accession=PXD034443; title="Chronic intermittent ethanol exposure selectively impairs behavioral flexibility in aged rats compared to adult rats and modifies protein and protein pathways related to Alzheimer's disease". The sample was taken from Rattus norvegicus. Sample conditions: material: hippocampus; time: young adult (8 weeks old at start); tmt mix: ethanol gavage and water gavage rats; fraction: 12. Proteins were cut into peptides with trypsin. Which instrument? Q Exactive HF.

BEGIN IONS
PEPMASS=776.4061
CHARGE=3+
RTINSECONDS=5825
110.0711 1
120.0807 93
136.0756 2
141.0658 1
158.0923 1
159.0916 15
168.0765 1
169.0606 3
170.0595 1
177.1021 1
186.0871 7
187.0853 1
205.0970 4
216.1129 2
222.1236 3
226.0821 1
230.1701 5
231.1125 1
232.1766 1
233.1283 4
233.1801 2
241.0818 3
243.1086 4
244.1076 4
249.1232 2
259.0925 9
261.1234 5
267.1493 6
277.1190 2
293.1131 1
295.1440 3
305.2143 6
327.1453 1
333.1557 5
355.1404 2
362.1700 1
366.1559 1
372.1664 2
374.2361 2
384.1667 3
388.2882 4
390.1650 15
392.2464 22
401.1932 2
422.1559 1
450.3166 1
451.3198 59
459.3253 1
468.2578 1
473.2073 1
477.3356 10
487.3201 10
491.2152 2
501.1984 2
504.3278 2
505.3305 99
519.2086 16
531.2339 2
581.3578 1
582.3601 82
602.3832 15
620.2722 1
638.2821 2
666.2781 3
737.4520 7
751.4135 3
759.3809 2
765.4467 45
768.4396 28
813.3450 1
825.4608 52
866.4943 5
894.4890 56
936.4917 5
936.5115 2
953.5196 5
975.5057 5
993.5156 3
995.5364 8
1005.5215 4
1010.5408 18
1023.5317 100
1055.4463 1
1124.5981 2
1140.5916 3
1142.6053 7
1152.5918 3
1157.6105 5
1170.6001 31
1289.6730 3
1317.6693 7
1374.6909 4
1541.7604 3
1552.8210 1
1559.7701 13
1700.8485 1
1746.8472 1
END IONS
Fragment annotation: 451.3198 y1 +K[TMTpro], 582.3601 y2 +M, 768.4396 y3 +W, 825.4608 y4 +G, 953.5196 y5 +Q, 1010.5408 y6 +G, 1157.6105 y7 +F, 392.2464 b1 +[TMTpro]-S, 505.3305 b2 +I, 602.3832 b3 +P, 765.4467 b4 +Y, 894.4890 b5 +E, 1023.5317 b6 +E, 1170.6001 b7 +F, 1317.6693 b8 +F, 1374.6909 b9 +G, 1559.7701 b11 +QG, 751.4135 y3-NH3, 936.4917 y5-NH3, 993.5156 y6-NH3, 1140.5916 y7-NH3, 487.3201 b2-H2O, 1005.5215 b6-H2O, 1152.5918 b7-H2O, 1541.7604 b11-H2O, 477.3356 a2, 737.4520 a4, 866.4943 a5, 995.5364 a6, 1142.6053 a7, 1289.6730 a8, 158.0923 int GQ-CO, 177.1021 int FG-CO, 186.0871 int GQ, 205.0970 int FG, 216.1129 int GW-CO, 233.1283 int PY-CO, 241.0818 int EE-H2O, 243.1086 int GQG, 244.1076 int GW, 249.1232 int EF-CO, 259.0925 int EE, 261.1234 int PY, 267.1493 int FF-CO, 277.1190 int EF, 293.1131 int YE, 295.1440 int FF, 333.1557 int FGQ, 372.1664 int QGW, 390.1650 int PYE, 422.1559 int YEE, 519.2086 int PYEE, 666.2781 int PYEEF, 813.3450 int PYEEFF, 120.0807 immonium F, 136.0756 immonium Y, 159.0916 immonium W, 305.2143 whole tag
Proposed peptide: [TMTpro]-SIPYEEFFGQGWMK[TMTpro] (confident, 99%)
Theoretical neutral mass: 2326.1953 Da
Precursor error: +0.5 ppm
Matched intensity: 93%
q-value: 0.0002
Source protein: Ras-specific guanine nucleotide-releasing factor 1 (Rasgrf1, P28818)
Species: Rattus norvegicus
Observed mass: 2326.196 Da
Residues whose order the peaks leave open: none